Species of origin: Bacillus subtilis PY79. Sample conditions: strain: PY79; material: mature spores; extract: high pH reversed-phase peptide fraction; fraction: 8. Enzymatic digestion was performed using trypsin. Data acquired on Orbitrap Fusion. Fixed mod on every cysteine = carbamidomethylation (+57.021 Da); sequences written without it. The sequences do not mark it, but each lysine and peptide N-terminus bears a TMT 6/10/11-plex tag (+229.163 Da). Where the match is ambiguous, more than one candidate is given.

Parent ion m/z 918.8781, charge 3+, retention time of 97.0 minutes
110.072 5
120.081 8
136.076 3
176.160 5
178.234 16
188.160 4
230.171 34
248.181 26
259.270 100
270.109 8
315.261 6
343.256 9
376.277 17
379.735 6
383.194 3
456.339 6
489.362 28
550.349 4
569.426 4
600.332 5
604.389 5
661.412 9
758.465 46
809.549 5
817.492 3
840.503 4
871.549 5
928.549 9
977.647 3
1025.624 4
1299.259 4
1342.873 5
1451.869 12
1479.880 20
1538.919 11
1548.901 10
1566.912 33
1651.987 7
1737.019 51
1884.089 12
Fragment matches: 376.277 -> y1 | 489.362 -> y2 | 604.389 -> y3 | 661.412 -> y4 | 758.465 -> y5 | 379.735 -> y5²⁺ | 871.549 -> y6 | 343.256 -> b1 | 456.339 -> b2 | 569.426 -> b3 | 1479.880 -> b12 | 1566.912 -> b13 | 840.503 -> b14²⁺ | 1737.019 -> b15 | 1884.089 -> b16 | 809.549 -> b5-NH3 | 977.647 -> b7-NH3 | 1548.901 -> b13-H2O | 315.261 -> a1 | 1538.919 -> a13 | 270.109 -> internal PGD | 383.194 -> internal LPGD | 120.081 -> imm F | 230.171 -> tag ion
Matches:
  IILTRPAVEAGESLGFLPGDLK (secure)
Calculated monoisotopic mass: 2753.6097 Da
Intensity explained: 62%
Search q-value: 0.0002
Neutral mass: 2753.612 Da
Residues whose order the peaks leave open: T4-E12